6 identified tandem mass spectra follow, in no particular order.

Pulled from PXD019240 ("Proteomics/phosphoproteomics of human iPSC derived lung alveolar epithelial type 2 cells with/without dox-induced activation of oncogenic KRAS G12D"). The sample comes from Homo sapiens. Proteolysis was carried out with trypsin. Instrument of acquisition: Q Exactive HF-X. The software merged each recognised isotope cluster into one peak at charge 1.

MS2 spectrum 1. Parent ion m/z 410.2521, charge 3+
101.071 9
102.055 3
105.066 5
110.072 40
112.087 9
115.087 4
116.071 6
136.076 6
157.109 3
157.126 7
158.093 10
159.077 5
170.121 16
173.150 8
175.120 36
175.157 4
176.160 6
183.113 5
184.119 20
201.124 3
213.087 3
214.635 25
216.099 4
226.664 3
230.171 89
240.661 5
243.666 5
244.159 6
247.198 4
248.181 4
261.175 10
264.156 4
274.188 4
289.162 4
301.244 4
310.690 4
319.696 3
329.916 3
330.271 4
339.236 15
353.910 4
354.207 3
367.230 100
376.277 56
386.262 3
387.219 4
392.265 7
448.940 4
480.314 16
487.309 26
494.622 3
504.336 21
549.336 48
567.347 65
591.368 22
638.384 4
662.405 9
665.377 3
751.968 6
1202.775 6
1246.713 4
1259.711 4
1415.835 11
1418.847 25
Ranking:
#1 (+229.16)-HLSASQK(+229.16) (prob. 99%)
Marked peaks:
| m/z | ion |
|---|---|
| 376.28 | y1 |
| 504.34 | y2 |
| 591.37 | y3 |
| 662.41 | y4 |
| 367.23 | b1 |
| 184.12 | b1^2 |
| 480.31 | b2 |
| 240.66 | b2^2 |
| 567.35 | b3 |
| 638.38 | b4 |
| 319.70 | b4^2 |
| 487.31 | y2-NH3 |
| 244.16 | y2-NH3^2 |
| 549.34 | b3-H2O |
| 310.69 | b4-H2O^2 |
| 354.21 | b5-H2O^2 |
| 339.24 | a1 |
| 159.08 | internal SA |
| 183.11 | internal LS-H2O |
| 201.12 | internal LS |
| 216.10 | internal SQ |
| 101.07 | immonium Q |
| 110.07 | immonium H |
| 230.17 | tag ion |

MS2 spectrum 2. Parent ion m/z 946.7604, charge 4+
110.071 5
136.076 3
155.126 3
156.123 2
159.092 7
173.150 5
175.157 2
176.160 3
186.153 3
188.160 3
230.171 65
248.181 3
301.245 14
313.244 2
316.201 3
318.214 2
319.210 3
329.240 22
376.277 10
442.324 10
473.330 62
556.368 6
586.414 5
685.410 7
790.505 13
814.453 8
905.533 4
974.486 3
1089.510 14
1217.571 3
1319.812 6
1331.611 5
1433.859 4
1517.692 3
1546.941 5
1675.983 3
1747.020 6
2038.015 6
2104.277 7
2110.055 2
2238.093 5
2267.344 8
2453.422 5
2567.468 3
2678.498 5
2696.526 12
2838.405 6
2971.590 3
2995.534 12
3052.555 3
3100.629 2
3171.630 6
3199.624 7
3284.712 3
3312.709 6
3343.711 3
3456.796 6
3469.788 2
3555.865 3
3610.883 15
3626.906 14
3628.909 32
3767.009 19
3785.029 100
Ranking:
#1 (+229.16)-VLNEEC(+57.02)DQNWYK(+229.16)AELNGK(+229.16)DGFIPK(+229.16) (prob. 99%)
Marked peaks:
| m/z | ion |
|---|---|
| 376.28 | y1 |
| 473.33 | y2 |
| 586.41 | y3 |
| 790.51 | y5 |
| 905.53 | y6 |
| 1319.81 | y8 |
| 1433.86 | y9 |
| 1546.94 | y10 |
| 1675.98 | y11 |
| 1747.02 | y12 |
| 2104.28 | y13 |
| 2267.34 | y14 |
| 2453.42 | y15 |
| 2567.47 | y16 |
| 329.24 | b1 |
| 442.32 | b2 |
| 556.37 | b3 |
| 685.41 | b4 |
| 814.45 | b5 |
| 974.49 | b6 |
| 1089.51 | b7 |
| 1217.57 | b8 |
| 1331.61 | b9 |
| 1517.69 | b10 |
| 2038.02 | b12 |
| 2238.09 | b14 |
| 2678.50 | y17-NH3 |
| 301.25 | a1 |
| 136.08 | immonium Y |
| 159.09 | immonium W |
| 230.17 | tag ion |

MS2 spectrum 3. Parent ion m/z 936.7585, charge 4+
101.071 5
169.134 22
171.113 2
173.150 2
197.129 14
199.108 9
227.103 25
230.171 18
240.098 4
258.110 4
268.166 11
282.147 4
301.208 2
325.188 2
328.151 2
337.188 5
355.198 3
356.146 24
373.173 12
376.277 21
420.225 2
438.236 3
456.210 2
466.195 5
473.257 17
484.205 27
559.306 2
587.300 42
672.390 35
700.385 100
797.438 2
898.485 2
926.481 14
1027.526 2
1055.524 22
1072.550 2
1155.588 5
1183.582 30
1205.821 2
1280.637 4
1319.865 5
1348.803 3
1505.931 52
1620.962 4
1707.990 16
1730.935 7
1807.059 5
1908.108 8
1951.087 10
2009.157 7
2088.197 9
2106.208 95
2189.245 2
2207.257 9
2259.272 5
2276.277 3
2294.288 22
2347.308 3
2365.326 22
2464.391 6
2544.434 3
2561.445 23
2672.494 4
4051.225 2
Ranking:
#1 (+229.16)-AGDNIPEEQPVASTPTTVSDGENK(+229.16)K(+229.16)DK(+229.16) (prob. 99%)
Marked peaks:
| m/z | ion |
|---|---|
| 376.28 | y1 |
| 1205.82 | y4 |
| 1319.87 | y5 |
| 1505.93 | y7 |
| 1620.96 | y8 |
| 1707.99 | y9 |
| 1807.06 | y10 |
| 1908.11 | y11 |
| 2009.16 | y12 |
| 2106.21 | y13 |
| 2207.26 | y14 |
| 2294.29 | y15 |
| 2365.33 | y16 |
| 2464.39 | y17 |
| 2561.45 | y18 |
| 301.21 | b1 |
| 473.26 | b3 |
| 587.30 | b4 |
| 700.39 | b5 |
| 797.44 | b6 |
| 926.48 | b7 |
| 1055.52 | b8 |
| 1183.58 | b9 |
| 1280.64 | b10 |
| 2088.20 | y13-H2O |
| 2189.25 | y14-H2O |
| 2276.28 | y15-H2O |
| 2347.31 | y16-H2O |
| 2544.43 | y18-NH3 |
| 2672.49 | y19-NH3 |
| 559.31 | a4 |
| 672.39 | a5 |
| 898.49 | a7 |
| 1027.53 | a8 |
| 1155.59 | a9 |
| 169.13 | internal PV-CO |
| 171.11 | internal VA |
| 197.13 | internal PV |
| 199.11 | internal TP |
| 227.10 | internal PE |
| 240.10 | internal EQ-H2O |
| 258.11 | internal EQ |
| 268.17 | internal PVA |
| 325.19 | internal NIP |
| 355.20 | internal PVAS |
| 356.15 | internal PEE |
| 484.21 | internal PEEQ |
| 101.07 | immonium Q |
| 230.17 | tag ion |

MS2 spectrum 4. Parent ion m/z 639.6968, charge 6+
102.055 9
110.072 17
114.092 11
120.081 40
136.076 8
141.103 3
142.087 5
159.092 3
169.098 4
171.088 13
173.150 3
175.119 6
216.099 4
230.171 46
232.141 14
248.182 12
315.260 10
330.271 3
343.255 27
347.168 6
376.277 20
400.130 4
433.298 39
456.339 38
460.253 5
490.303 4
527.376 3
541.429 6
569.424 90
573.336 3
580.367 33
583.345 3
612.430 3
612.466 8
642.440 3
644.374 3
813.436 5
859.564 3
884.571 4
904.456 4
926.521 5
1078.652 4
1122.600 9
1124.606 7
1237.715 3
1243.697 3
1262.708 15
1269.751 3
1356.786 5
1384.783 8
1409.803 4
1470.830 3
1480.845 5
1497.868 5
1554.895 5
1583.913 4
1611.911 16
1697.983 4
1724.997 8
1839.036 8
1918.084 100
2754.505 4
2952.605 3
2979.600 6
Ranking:
#1 (+42.01)-VEADRPGK(+229.16)LFIGGLNTETNEK(+229.16)ALEAVFGK(+229.16) (prob. 90%)
Marked peaks:
| m/z | ion |
|---|---|
| 376.28 | y1 |
| 433.30 | y2 |
| 580.37 | y3 |
| 142.09 | b1 |
| 1237.72 | b9 |
| 1384.78 | b10 |
| 1497.87 | b11 |
| 1554.90 | b12 |
| 1611.91 | b13 |
| 1725.00 | b14 |
| 1839.04 | b15 |
| 347.17 | b6-NH3^2 |
| 1480.85 | b11-NH3 |
| 114.09 | a1 |
| 1356.79 | a10 |
| 1583.91 | a13 |
| 102.06 | immonium E |
| 120.08 | immonium F |
| 230.17 | tag ion |

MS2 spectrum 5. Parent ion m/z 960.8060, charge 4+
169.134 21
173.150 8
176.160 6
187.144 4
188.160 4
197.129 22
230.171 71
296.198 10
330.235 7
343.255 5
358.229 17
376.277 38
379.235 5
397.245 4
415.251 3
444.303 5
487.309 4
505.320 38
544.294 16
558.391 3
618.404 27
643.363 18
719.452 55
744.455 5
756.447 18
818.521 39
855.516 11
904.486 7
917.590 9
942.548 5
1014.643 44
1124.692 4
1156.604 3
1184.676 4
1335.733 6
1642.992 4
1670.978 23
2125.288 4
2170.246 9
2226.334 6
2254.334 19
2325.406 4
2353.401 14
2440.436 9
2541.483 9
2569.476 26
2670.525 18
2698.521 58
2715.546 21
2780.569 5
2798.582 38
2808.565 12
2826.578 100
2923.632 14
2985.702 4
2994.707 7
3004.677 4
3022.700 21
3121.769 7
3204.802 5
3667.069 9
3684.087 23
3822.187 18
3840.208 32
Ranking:
#1 (+229.16)-QGEVIVSIEEK(+229.16)PK(+229.16)EVSEEQPVVTLEK(+229.16) (prob. 99%)
Marked peaks:
| m/z | ion |
|---|---|
| 376.28 | y1 |
| 505.32 | y2 |
| 618.40 | y3 |
| 719.45 | y4 |
| 818.52 | y5 |
| 917.59 | y6 |
| 1014.64 | y7 |
| 2170.25 | y15 |
| 2985.70 | y20 |
| 358.23 | b1 |
| 415.25 | b2 |
| 544.29 | b3 |
| 643.36 | b4 |
| 756.45 | b5 |
| 855.52 | b6 |
| 942.55 | b7 |
| 1184.68 | b9 |
| 1670.98 | b11 |
| 2125.29 | b13 |
| 2254.33 | b14 |
| 2353.40 | b15 |
| 2440.44 | b16 |
| 2569.48 | b17 |
| 2698.52 | b18 |
| 2826.58 | b19 |
| 2923.63 | b20 |
| 3022.70 | b21 |
| 3121.77 | b22 |
| 487.31 | y2-H2O |
| 1124.69 | y8-H2O |
| 397.25 | b2-H2O |
| 2808.57 | b19-H2O |
| 3004.68 | b21-H2O |
| 3204.80 | b23-H2O |
| 330.24 | a1 |
| 1642.99 | a11 |
| 2226.33 | a14 |
| 2325.41 | a15 |
| 2541.48 | a17 |
| 2670.53 | a18 |
| 2798.58 | a19 |
| 2994.71 | a21 |
| 3840.21 | prec |
| 169.13 | internal PV-CO |
| 197.13 | internal PV |
| 296.20 | internal PVV |
| 230.17 | tag ion |

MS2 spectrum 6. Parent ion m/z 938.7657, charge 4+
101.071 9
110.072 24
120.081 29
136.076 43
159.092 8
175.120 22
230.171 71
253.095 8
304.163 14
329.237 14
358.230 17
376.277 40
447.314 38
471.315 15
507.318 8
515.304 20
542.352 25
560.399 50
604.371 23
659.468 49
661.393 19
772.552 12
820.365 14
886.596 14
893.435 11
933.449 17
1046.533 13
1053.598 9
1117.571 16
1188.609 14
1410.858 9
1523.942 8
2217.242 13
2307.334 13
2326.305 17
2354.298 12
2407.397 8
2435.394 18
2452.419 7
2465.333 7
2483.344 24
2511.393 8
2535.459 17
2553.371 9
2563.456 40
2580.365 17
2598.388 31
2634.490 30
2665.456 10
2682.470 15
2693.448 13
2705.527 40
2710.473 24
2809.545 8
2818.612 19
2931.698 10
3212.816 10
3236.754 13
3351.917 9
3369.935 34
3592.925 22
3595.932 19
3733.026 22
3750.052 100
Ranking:
#1 (+229.16)-VGEPVALSEEERLK(+229.16)LAQQQAALLMQQEER (prob. 90%)
Marked peaks:
| m/z | ion |
|---|---|
| 175.12 | y1 |
| 304.16 | y2 |
| 820.37 | y6 |
| 933.45 | y7 |
| 1046.53 | y8 |
| 1117.57 | y9 |
| 1188.61 | y10 |
| 329.24 | b1 |
| 515.30 | b3 |
| 101.07 | immonium Q |
| 230.17 | tag ion |